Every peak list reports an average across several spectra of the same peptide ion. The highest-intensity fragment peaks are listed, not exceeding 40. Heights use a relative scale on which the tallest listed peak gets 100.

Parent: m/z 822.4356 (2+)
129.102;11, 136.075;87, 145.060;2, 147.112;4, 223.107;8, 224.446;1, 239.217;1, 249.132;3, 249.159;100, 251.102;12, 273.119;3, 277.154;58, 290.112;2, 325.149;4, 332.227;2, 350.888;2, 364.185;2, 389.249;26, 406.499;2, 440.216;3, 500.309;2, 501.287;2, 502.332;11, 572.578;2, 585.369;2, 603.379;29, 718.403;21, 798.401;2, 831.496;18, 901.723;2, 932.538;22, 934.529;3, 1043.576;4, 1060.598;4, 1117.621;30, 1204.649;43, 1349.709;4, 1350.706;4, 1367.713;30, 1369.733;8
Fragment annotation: {"147.112": "y1 +K", "332.227": "y3 +GK", "389.249": "y4 +G", "502.332": "y5 +L", "603.379": "y6 +T", "718.403": "y7 +D", "831.496": "y8 +L", "932.538": "y9 +T", "1060.598": "y10 +Q", "1117.621": "y11 +G", "1204.649": "y12 +S", "1367.713": "y13 +Y", "277.154": "b2 +YL", "440.216": "b3 +Y", "129.102": "y1-H2O", "585.369": "y6-H2O", "1043.576": "y10-NH3", "1349.709": "y13-H2O", "249.159": "a2", "145.060": "internal SG", "223.107": "internal YS-CO", "251.102": "internal YS", "273.119": "internal SGQ", "364.185": "internal LYS", "136.075": "immonium Y", "1350.706": "y13-H2O+i"}
Best candidate: YLYSGQTLDTLGGKK - near certain
Modifications: none
Chemical formula: C74H118N18O24
Calculated monoisotopic mass: 1642.8566 Da
Protein's organism: Mus musculus

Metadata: The analysed material came from Mus musculus. Fragment ions were generated by HCD.